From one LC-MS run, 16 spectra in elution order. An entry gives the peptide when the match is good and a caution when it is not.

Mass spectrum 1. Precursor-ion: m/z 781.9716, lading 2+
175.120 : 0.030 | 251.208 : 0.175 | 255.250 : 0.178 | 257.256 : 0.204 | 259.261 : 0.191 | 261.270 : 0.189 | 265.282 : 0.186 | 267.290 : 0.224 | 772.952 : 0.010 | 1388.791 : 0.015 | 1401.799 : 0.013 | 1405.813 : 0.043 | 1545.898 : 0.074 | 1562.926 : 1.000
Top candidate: [TMTpro]-K[TMTpro]VFQNYR
Certainty: 0.60
Ions assigned:
- y1+, 175.120
- prec-H2O++, 772.952
- b6+, 1388.791
- prec+, 1562.926

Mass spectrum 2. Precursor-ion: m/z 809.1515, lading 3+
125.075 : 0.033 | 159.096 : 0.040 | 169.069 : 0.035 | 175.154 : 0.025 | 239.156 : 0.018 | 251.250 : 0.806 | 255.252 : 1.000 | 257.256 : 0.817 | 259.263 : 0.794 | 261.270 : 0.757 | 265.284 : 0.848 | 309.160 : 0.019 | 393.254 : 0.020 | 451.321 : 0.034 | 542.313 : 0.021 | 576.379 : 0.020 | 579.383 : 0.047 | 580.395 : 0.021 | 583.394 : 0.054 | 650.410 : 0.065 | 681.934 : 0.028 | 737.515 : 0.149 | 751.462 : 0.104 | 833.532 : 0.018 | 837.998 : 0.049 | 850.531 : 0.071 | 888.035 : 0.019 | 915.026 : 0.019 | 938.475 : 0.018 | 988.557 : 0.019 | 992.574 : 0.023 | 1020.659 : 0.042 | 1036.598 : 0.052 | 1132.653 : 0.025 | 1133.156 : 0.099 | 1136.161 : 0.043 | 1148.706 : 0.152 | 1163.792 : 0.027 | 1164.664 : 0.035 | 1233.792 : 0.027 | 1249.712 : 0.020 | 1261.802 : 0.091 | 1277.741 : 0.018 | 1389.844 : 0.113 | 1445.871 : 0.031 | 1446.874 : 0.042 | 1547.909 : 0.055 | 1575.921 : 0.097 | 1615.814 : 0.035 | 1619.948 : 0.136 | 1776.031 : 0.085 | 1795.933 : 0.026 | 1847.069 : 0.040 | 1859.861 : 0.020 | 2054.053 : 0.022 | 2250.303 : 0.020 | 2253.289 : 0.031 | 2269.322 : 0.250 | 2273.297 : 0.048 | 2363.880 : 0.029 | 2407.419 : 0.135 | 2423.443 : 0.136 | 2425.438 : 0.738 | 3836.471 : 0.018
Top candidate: [TMTpro]-K[TMTpro]PWQLQGEVTAQK[TMTpro]
Certainty: 0.90
Modifications: a TMTpro tag on the N-terminus, a TMTpro tag on K1 and a TMTpro tag on K13; Elemental formula: C92[13C]21H184N22[15N]6O29
Ions assigned:
- y1+, 451.321
- y2+, 579.383
- y3+, 650.410
- b1+, 737.515
- y4+, 751.462
- b9++, 837.998
- y5+, 850.531
- b11-H2O++, 915.026
- b3+, 1020.659
- y7+, 1036.598
- b4+, 1148.706
- y8+, 1164.664
- a5+, 1233.792
- b5+, 1261.802
- y9+, 1277.741
- b6+, 1389.844
- b7+, 1446.874
- b8+, 1575.921
- b10+, 1776.031
- b11+, 1847.069
- prec+, 2425.438

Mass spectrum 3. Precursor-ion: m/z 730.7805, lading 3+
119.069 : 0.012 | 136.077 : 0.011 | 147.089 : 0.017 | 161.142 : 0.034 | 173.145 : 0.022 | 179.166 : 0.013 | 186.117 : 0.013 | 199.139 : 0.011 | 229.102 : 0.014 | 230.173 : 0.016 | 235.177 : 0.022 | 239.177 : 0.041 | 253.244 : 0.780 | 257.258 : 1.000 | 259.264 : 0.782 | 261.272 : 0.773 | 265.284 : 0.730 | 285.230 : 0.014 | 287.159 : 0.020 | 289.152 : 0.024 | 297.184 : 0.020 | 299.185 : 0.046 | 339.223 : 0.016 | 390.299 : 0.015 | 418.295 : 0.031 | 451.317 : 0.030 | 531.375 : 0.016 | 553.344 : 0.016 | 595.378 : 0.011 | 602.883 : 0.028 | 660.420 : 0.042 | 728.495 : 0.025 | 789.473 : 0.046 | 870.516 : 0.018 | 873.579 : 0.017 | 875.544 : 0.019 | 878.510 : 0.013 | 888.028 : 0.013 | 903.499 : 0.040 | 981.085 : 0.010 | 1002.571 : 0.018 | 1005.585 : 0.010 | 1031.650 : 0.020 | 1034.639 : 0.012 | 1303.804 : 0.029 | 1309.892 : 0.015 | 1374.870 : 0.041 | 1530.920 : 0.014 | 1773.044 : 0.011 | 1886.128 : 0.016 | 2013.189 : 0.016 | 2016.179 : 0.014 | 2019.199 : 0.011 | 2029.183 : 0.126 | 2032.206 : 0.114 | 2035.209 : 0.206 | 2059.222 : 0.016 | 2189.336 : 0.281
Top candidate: [TMTpro]-LLEENVSAFK[TMTpro]K[TMTpro]
Certainty: 0.90
Modifications: a TMTpro tag on the N-terminus, a TMTpro tag on K10 and a TMTpro tag on K11; Elemental formula: C82[13C]21H171N17[15N]6O27
Ions assigned:
- a1+, 390.299
- b1+, 418.295
- y1+, 451.317
- b2+, 531.375
- b3+, 660.420
- b4+, 789.473
- b10++, 870.516
- y10-NH3++, 878.510
- b5+, 903.499
- b6+, 1002.571
- y8+, 1530.920
- y10+, 1773.044

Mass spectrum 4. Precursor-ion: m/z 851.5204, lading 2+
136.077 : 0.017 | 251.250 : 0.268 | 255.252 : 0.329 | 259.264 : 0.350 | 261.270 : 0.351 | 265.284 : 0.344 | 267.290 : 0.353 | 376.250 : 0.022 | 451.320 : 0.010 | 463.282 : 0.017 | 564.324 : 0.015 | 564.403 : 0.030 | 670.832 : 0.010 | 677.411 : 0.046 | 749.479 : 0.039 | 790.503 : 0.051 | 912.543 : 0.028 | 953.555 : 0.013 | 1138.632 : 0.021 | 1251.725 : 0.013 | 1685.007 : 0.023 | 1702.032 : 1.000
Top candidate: [TMTpro]-ASTLLYGQLK[TMTpro]
Certainty: 0.90
Modifications: a TMTpro tag on the N-terminus and a TMTpro tag on K10; Elemental formula: C66[13C]14H134N14[15N]4O21
Ions assigned:
- immonium Y, 136.077
- b1+, 376.250
- y1+, 451.320
- b2+, 463.282
- b3+, 564.324
- y2+, 564.403
- b4+, 677.411
- y4+, 749.479
- b5+, 790.503
- y5+, 912.543
- b6+, 953.555
- b8+, 1138.632
- b9+, 1251.725
- prec+, 1702.032

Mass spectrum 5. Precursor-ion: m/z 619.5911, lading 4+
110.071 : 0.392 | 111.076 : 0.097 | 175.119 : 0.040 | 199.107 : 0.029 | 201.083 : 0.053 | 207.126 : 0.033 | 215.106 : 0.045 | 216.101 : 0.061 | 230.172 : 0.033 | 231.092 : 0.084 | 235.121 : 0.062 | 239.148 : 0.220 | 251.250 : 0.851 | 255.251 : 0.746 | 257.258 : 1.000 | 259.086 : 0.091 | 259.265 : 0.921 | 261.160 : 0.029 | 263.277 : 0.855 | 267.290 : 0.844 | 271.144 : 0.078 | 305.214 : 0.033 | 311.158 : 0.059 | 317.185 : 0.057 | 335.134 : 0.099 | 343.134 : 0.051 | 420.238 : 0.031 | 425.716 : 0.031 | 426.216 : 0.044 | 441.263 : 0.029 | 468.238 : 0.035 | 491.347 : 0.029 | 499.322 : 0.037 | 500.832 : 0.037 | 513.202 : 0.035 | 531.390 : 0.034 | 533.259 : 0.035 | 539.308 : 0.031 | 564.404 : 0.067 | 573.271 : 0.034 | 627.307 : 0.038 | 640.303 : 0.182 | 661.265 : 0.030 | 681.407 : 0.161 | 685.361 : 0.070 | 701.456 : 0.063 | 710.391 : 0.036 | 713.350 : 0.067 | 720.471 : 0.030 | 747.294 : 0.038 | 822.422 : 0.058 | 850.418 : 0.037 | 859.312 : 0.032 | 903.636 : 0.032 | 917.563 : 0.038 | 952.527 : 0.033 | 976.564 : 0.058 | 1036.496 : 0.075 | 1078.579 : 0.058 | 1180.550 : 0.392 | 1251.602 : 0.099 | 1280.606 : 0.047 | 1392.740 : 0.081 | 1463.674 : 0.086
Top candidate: [TMTpro]-TC[Carbamidomethyl]FHSQDVLVPWHLK[TMTpro]
Certainty: 0.90
Modifications: a TMTpro tag on the N-terminus, carbamidomethylation on C2 and a TMTpro tag on K15; Elemental formula: C102[13C]14H177N25[15N]4O28S
Ions assigned:
- immonium H, 110.071
- immonium H M+1, 111.076
- cleaved tag, 305.214
- b4++, 425.716
- b6++, 533.259
- y2+, 564.404
- b8++, 640.303
- a3+, 685.361
- y3+, 701.456
- b3+, 713.350
- a4+, 822.422
- b4+, 850.418
- b7+, 1180.550

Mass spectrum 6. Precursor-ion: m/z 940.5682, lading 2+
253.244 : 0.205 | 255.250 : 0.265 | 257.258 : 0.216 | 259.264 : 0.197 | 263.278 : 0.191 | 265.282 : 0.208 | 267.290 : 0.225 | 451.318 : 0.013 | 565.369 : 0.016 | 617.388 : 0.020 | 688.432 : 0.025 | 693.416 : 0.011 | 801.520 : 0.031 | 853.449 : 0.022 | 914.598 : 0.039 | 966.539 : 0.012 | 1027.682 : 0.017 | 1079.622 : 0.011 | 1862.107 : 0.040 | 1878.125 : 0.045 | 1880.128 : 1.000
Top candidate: [TMTpro]-GLAAALLLC[Carbamidomethyl]QNK[TMTpro]
Certainty: 0.90
Modifications: a TMTpro tag on the N-terminus, carbamidomethylation on C9 and a TMTpro tag on K12; Elemental formula: C71[13C]14H148N18[15N]4O22S
Ions assigned:
- y1+, 451.318
- y2+, 565.369
- b4+, 617.388
- b5+, 688.432
- y3+, 693.416
- b6+, 801.520
- y4+, 853.449
- b7+, 914.598
- y5+, 966.539
- b8+, 1027.682
- y6+, 1079.622
- prec+, 1880.128

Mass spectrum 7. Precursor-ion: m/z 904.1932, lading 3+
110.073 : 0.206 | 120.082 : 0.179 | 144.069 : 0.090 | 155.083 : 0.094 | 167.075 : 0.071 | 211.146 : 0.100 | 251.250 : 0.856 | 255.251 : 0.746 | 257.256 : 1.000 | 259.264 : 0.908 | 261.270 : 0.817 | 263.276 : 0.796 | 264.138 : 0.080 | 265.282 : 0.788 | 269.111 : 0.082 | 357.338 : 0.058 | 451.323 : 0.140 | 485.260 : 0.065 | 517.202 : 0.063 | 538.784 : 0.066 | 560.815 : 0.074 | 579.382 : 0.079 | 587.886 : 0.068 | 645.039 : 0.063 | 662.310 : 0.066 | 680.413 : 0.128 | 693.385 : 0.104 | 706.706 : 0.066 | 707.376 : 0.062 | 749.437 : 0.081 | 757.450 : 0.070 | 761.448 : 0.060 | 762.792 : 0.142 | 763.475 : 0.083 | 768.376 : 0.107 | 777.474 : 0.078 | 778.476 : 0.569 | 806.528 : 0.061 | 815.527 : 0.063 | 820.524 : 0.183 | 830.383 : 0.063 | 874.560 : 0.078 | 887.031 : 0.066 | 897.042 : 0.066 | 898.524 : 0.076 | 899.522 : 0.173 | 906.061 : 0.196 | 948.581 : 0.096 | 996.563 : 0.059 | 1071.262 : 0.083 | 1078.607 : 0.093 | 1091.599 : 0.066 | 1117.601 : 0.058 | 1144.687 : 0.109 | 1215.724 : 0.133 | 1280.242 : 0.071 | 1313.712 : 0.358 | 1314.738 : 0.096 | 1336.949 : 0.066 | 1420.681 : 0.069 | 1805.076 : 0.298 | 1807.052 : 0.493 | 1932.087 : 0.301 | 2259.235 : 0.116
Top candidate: [TMTpro]-FINVPPQIALPMHQQLQK[TMTpro]
Certainty: 0.90
Modifications: a TMTpro tag on the N-terminus and a TMTpro tag on K18; Elemental formula: C113[13C]14H206N28[15N]4O30S; Protein match: BRCA2 and CDKN1A-interacting protein (Bccip, G3IGN7)
Ions assigned:
- immonium H, 110.073
- immonium F, 120.082
- y1+, 451.323
- y2+, 579.382
- y10++, 749.437
- b4-NH3+, 761.448
- b4+, 778.476
- y4+, 820.524
- prec-NH3+++, 898.524
- y5+, 948.581
- y8+, 1313.712

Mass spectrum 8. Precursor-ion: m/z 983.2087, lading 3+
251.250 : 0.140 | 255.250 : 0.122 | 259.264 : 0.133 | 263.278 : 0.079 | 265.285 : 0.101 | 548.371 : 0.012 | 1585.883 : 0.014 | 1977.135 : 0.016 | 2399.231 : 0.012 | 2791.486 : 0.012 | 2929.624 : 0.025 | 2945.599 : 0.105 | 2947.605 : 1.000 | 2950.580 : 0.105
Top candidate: [TMTpro]-FSMPSLK[TMTpro]GEGPDLDVSMPK[TMTpro]
Certainty: 0.60
Ions assigned:
- y2+, 548.371
- b9+, 1585.883
- prec+, 2947.605

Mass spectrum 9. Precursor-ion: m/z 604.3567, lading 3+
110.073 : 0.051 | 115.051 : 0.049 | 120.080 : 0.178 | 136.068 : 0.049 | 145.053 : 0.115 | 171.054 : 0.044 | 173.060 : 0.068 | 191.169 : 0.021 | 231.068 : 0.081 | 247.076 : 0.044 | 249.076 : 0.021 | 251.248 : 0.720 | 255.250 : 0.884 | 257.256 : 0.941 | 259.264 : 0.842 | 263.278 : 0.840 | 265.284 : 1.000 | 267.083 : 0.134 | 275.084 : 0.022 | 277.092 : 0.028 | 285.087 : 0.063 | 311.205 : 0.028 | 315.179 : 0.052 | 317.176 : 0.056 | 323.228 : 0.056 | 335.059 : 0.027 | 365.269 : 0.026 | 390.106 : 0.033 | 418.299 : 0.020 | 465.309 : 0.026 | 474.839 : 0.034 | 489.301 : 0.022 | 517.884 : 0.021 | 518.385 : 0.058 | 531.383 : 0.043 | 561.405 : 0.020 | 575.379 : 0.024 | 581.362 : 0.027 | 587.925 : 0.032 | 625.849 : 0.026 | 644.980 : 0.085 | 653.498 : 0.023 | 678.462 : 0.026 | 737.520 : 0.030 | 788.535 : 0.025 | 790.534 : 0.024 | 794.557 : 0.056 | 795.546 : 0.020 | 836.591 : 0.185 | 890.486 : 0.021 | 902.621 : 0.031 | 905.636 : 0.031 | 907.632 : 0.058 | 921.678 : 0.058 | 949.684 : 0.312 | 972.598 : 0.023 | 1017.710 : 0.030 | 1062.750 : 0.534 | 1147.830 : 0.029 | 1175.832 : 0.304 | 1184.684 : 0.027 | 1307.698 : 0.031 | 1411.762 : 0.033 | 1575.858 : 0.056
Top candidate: [TMTpro]-K[TMTpro]VLLILC[Carbamidomethyl]GGDD
Certainty: 0.98
Modifications: a TMTpro tag on the N-terminus, a TMTpro tag on K1 and carbamidomethylation on C7; Elemental formula: C68[13C]14H141N15[15N]4O23S; Protein match: Annexin (Anxa4, A0A8C2LTE8)
Ions assigned:
- y2+, 249.076
- b6++, 644.980
- b1+, 737.520
- b2+, 836.591
- a3+, 921.678
- b3+, 949.684
- b4+, 1062.750
- b5+, 1175.832

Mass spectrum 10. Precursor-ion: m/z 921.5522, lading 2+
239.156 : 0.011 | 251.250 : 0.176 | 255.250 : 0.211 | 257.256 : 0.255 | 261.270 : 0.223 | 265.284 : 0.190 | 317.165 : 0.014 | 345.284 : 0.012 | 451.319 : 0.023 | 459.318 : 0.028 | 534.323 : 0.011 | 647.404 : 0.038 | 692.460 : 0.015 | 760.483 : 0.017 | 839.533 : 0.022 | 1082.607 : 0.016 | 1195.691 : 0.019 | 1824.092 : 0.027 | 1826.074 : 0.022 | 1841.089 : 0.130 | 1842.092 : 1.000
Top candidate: [TMTpro]-TQIIQDFLQK[TMTpro]
Certainty: 0.90
Modifications: a TMTpro tag on the N-terminus and a TMTpro tag on K10; Elemental formula: C72[13C]14H142N16[15N]4O23; Protein match: DNA ligase (Lig3, G3GTU1)
Ions assigned:
- y1+, 451.319
- b2+, 534.323
- b3+, 647.404
- y3+, 692.460
- b4+, 760.483
- y4+, 839.533
- y6+, 1082.607
- y7+, 1195.691
- prec+, 1842.092

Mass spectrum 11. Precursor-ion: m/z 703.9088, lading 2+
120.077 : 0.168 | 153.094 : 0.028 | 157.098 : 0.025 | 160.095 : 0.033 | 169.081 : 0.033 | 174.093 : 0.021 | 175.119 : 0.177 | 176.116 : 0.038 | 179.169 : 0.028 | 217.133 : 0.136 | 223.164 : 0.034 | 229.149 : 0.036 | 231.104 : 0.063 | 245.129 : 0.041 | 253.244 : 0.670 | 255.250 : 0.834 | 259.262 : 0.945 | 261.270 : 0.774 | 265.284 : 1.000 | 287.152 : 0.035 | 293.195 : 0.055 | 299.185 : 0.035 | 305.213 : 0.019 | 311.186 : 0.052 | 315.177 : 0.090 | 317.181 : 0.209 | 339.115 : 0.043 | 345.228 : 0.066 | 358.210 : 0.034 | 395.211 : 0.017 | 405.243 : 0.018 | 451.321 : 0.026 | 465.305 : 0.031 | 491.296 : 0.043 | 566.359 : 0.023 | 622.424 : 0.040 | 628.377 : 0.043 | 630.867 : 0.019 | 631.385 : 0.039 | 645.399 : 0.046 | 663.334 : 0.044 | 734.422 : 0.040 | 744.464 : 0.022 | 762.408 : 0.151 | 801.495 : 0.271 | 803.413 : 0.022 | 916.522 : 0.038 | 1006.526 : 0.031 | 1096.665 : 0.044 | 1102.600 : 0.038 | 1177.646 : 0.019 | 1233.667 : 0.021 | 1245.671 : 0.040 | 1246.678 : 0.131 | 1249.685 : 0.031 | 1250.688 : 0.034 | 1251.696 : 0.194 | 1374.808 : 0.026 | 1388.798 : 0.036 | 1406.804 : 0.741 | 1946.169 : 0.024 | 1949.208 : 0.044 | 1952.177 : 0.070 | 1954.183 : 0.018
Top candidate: [TMTpro]-WDGVPFILR
Certainty: 0.90
Modifications: a TMTpro tag on the N-terminus; Elemental formula: C62[13C]7H104N14[15N]2O15
Ions assigned:
- y1+, 175.119
- cleaved tag, 305.213
- b1+, 491.296
- y5-NH3+, 628.377
- y5+, 645.399
- b3+, 663.334
- y6+, 744.464
- b4+, 762.408
- y7+, 801.495
- y8+, 916.522
- b6+, 1006.526
- prec+, 1406.804

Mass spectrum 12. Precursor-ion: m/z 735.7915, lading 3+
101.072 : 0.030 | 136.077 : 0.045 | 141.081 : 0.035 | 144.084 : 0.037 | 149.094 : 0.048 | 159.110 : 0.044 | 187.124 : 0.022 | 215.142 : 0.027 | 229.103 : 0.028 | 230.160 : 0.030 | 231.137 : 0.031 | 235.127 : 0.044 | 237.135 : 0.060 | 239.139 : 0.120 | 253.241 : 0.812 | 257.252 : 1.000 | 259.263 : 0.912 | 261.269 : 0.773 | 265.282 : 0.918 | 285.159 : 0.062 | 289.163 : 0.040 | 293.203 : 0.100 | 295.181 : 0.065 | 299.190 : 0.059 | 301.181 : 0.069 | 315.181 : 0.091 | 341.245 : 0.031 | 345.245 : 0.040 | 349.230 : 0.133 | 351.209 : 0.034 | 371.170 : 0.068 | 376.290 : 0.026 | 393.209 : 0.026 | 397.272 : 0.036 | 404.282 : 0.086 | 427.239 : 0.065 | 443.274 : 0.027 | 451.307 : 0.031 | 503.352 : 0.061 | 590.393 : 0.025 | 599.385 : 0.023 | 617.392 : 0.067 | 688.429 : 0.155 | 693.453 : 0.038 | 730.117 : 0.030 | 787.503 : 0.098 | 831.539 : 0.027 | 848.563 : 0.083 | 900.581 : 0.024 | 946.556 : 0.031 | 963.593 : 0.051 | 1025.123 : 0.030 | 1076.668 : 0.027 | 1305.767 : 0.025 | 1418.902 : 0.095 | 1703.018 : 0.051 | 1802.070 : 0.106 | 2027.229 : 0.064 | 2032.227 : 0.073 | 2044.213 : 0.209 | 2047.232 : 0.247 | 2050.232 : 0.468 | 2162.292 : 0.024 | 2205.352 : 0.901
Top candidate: [TMTpro]-VVNAVLTQIDQIK[TMTpro]R
Certainty: 0.90
Modifications: a TMTpro tag on the N-terminus and a TMTpro tag on K13; Elemental formula: C86[13C]14H175N23[15N]4O27
Ions assigned:
- immonium Q, 101.072
- a1+, 376.290
- b1+, 404.282
- b2+, 503.352
- y2-NH3+, 590.393
- b3-H2O+, 599.385
- b3+, 617.392
- b4+, 688.429
- prec-NH3+++, 730.117
- b5+, 787.503
- y4-NH3+, 831.539
- y4+, 848.563
- b6+, 900.581
- y5-NH3+, 946.556
- y5+, 963.593
- y6+, 1076.668
- y8+, 1305.767
- y12+, 1703.018
- y13+, 1802.070
- prec+, 2205.352

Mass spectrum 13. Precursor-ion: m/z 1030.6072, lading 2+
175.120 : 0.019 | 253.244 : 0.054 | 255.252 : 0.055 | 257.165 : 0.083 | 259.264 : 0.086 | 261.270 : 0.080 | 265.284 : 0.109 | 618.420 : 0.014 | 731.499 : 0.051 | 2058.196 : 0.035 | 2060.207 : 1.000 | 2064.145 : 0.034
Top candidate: [TMTpro]-LSIIPQEPVLFSGTVR
Certainty: 0.60
Ions assigned:
- y1+, 175.120
- y2-NH3+, 257.165
- b3+, 618.420
- b4+, 731.499
- prec+, 2060.207

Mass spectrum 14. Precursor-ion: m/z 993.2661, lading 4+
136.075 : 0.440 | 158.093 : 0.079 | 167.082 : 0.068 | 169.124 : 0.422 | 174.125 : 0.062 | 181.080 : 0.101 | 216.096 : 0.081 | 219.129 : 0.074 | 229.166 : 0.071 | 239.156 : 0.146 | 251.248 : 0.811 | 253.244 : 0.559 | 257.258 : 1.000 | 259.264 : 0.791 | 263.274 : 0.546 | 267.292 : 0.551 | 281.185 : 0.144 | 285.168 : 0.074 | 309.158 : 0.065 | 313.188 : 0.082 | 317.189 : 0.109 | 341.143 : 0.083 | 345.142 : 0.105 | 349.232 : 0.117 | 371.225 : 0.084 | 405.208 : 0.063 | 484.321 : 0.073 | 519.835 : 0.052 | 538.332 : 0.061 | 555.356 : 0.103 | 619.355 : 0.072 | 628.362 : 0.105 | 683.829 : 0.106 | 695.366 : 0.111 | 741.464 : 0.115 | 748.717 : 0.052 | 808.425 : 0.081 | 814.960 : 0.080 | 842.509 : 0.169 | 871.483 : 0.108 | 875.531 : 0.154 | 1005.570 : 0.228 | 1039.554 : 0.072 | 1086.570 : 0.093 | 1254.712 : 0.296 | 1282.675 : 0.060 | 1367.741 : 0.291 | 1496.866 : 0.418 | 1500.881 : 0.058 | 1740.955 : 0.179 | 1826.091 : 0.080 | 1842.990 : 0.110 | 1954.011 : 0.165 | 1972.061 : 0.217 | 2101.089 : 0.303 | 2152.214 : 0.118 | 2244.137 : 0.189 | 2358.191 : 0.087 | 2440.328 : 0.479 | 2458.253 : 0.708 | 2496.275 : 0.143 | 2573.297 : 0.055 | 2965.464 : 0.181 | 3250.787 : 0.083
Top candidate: [TMTpro]-GK[TMTpro]NQAFIEMNTEEAANTMVNYYTSVAPVLR
Certainty: 0.90
Modifications: a TMTpro tag on the N-terminus and a TMTpro tag on K2; Elemental formula: C162[13C]14H279N41[15N]4O54S2
Ions assigned:
- immonium Y, 136.075
- y1-NH3+, 158.093
- internal NTE, 345.142
- y4+, 484.321
- y5-NH3+, 538.332
- y5+, 555.356
- b6-NH3++, 619.355
- y7+, 741.464
- y8+, 842.509
- b10++, 871.483
- y9+, 1005.570
- b14++, 1086.570
- y11+, 1282.675
- b8+, 1496.866
- b11+, 1842.990
- b12-H2O+, 1954.011
- b12+, 1972.061
- b13+, 2101.089
- b17+, 2458.253
- b21+, 2965.464

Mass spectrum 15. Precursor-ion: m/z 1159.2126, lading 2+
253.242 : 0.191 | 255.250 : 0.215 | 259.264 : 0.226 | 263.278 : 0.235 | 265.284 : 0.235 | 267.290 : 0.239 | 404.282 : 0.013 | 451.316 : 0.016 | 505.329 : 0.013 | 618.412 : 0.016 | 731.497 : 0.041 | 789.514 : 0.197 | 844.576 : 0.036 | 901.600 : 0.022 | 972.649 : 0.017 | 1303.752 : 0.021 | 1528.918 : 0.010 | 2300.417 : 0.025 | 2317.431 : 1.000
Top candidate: [TMTpro]-VTILLGASQDLIPQLK[TMTpro]
Certainty: 0.90
Modifications: a TMTpro tag on the N-terminus and a TMTpro tag on K16; Elemental formula: C94[13C]14H187N21[15N]4O29; Protein match: Catechol O-methyltransferase (Comt, G3HEP7)
Ions assigned:
- b1+, 404.282
- y1+, 451.316
- b2+, 505.329
- b3+, 618.412
- b4+, 731.497
- y4+, 789.514
- b5+, 844.576
- b6+, 901.600
- b7+, 972.649
- b12+, 1528.918
- prec+, 2317.431

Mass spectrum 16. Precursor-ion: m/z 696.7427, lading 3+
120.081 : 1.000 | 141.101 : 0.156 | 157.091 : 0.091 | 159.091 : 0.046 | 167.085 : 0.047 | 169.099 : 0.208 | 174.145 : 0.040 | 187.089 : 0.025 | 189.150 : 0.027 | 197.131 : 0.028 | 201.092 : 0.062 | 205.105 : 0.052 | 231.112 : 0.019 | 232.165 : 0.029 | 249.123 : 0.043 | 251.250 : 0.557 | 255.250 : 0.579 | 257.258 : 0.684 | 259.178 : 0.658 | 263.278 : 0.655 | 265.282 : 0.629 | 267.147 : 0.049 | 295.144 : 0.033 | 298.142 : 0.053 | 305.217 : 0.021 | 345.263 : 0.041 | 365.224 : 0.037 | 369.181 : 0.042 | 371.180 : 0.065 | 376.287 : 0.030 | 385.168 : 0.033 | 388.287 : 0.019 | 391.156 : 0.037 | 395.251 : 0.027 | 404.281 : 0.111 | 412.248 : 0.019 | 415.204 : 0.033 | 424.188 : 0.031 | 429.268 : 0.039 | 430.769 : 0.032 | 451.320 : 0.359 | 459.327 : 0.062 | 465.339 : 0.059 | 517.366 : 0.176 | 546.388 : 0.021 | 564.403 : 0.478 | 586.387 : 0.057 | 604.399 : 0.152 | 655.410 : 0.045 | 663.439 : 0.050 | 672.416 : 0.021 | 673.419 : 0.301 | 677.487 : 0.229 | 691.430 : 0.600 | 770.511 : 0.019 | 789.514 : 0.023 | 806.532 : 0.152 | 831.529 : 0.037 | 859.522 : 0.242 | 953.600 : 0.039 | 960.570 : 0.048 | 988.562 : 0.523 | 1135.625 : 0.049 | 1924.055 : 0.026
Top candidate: [TMTpro]-VLSSPAEFFELLK[TMTpro]
Certainty: 0.99
Modifications: a TMTpro tag on the N-terminus and a TMTpro tag on K13; Elemental formula: C87[13C]14H160N16[15N]4O26; Protein match: CDP-diacylglycerol--glycerol-3-phosphate 3-phosphatidyltransferase, mitochondrial (PGS1, Q9Z2Z7)
Ions assigned:
- immonium F, 120.081
- internal FF-CO, 267.147
- internal FF, 295.144
- internal PAE, 298.142
- a1+, 376.287
- internal SPAE, 385.168
- y4-NH3++, 395.251
- b1+, 404.281
- internal EFF, 424.188
- y1+, 451.320
- b2+, 517.366
- y2+, 564.403
- b3-H2O+, 586.387
- b3+, 604.399
- a4+, 663.439
- b4-H2O+, 673.419
- y3+, 677.487
- b4+, 691.430
- y4+, 806.532
- a6+, 831.529
- b6+, 859.522
- y5+, 953.600
- a7+, 960.570
- b7+, 988.562
- b8+, 1135.625

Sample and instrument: This one is from Cricetulus griseus. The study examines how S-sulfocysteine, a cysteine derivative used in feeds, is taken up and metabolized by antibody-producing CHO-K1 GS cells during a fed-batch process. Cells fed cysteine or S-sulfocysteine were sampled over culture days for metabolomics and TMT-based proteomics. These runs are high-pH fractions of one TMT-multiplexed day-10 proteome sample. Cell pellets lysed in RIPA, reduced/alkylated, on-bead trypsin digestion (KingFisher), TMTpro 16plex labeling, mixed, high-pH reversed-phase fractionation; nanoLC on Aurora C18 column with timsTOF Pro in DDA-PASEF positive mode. Experimental condition: run type: fraction series; strain: CHO-K1 GS; material: cells; extract: tryptic peptides, high pH reversed-phase fraction; fraction: fraction 4. The protease used was trypsin. The instrument used was timsTOF Pro.